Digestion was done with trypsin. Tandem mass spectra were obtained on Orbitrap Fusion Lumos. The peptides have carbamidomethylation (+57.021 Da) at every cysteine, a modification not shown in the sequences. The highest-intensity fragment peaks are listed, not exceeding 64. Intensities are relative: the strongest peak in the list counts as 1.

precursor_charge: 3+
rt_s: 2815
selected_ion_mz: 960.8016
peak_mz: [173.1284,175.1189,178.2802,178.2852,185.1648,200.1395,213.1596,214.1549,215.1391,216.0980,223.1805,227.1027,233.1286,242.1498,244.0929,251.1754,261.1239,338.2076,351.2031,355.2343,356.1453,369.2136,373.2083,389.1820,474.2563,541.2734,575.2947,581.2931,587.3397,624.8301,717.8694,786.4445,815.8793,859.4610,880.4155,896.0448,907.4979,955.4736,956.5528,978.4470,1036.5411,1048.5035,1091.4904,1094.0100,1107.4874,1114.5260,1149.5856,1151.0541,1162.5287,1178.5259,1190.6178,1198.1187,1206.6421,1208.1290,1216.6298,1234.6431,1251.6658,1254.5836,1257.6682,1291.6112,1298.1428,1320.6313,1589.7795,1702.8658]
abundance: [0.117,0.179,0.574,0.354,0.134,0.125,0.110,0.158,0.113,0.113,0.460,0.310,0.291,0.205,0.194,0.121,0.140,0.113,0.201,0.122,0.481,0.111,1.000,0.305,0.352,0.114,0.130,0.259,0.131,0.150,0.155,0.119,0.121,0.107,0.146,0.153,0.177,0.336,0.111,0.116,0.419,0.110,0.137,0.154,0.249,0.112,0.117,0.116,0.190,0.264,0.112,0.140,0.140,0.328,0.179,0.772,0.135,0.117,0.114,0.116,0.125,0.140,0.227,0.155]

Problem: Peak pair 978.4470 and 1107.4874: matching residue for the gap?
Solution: Gap 129.0404: glutamate (E), residue mass 129.0426.

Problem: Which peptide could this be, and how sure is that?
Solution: (pyro)-QLLQDLGREPTPEEIAEEM(ox)DLTPEK (0.99)

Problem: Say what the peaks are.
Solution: [(373.21, "y(3)"), (474.26, "y(4)"), (587.34, "y(5)"), (978.45, "y(8)"), (1107.49, "y(9)"), (1178.53, "y(10)"), (1291.61, "y(11)"), (1094.01, "y(19)++"), (338.21, "b(3)"), (581.29, "b(5)"), (907.50, "b(8)"), (1036.54, "b(9)"), (1234.64, "b(11)"), (1589.78, "b(14)"), (1702.87, "b(15)"), (1254.58, "b(22)++"), (1114.53, "y(10)-CH4SO"), (1216.63, "b(11)-H2O"), (1206.64, "a(11)"), (355.23, "int. LLQ"), (356.15, "int. PEE")]

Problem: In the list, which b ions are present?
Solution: b3, b5, b8, b9, b11, b14, b15 and b22.

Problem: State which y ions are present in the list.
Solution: y3, y4, y5, y8, y9, y10, y11 and y19.

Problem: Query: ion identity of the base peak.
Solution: The ion y(3) gives the peak at m/z 373.2083; it corresponds to the last 3 residues (PEK), charge 1+.